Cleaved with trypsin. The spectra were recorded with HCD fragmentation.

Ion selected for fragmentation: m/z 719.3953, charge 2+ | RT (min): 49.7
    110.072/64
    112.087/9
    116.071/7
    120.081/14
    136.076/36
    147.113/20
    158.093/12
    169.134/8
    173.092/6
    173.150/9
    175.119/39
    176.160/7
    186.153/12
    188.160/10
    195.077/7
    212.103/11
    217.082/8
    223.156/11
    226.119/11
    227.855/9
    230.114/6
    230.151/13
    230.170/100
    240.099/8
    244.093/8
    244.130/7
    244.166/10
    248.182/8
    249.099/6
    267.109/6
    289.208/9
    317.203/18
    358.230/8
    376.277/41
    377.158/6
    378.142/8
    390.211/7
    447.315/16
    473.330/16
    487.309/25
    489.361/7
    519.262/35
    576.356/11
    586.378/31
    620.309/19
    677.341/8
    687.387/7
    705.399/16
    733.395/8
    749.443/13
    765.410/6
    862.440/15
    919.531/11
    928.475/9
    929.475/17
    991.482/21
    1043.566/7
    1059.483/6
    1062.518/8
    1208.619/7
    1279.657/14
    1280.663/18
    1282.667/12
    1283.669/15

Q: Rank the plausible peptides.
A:
#1 [+229.1629]-SSDTIEEAK[+229.1629] (prob. 99%)

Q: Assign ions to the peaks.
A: 230.170 is cleaved tag | 376.277 is y1 | 519.262 is b3 | 991.482 is b7 | 620.309 is b4 | 317.203 is b1 | 447.315 is y2 | 705.399 is y4 | 862.440 is b6 | 576.356 is y3 | 919.531 is y6 | 289.208 is a1 | 1062.518 is b8 | 733.395 is b5 | 687.387 is y4-H2O

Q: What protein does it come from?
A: Puromycin-sensitive aminopeptidase (Psa-RC, E8NH92), residues 881 to 889; number of other genes with the same peptide: 3.